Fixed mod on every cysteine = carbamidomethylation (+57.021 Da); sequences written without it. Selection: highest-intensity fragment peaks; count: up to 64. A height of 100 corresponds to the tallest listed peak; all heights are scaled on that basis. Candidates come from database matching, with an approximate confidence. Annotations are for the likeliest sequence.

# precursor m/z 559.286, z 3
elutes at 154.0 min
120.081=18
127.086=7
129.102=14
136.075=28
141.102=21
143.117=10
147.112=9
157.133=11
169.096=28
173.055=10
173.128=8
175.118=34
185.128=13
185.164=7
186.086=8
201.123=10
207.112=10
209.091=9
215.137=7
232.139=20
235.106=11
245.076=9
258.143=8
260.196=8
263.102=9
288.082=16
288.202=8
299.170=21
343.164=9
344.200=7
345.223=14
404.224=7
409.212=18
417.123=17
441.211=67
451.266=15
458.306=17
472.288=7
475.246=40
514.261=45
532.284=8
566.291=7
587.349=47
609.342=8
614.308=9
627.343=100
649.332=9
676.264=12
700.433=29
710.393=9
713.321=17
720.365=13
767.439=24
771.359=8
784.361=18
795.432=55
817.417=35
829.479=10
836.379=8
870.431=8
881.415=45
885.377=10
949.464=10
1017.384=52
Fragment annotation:
  127.086 b2-NH3 2+
  136.075 Y immonium
  175.118 y1
  288.202 y2
  409.212 y7-CH4SO 2+
  441.211 y7 2+
  451.266 y3
  514.261 b4
  566.291 y4
  627.343 b5
  649.332 y5-CH4SO
  713.321 y5
  720.365 y6-CH4SO
  767.439 a7
  784.361 y6
  795.432 b7
  817.417 y7-CH4SO
  881.415 y7
First choice: RLEDLPAPAM[+15.9949]DYLR (secure)
Modified residues: oxidation on M10; Calculated mass: 1674.8399 Da; Cleavages seen: 9 of 13; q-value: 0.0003; Stretches of unproven order: R1-D4, P6-A7

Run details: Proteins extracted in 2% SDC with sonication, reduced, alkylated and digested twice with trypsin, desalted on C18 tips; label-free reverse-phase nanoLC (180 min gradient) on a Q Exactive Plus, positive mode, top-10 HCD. Experimental condition: organism: Synechococcus; treatment: cyanophage infection. The protease here was trypsin. Precursors were fragmented using HCD.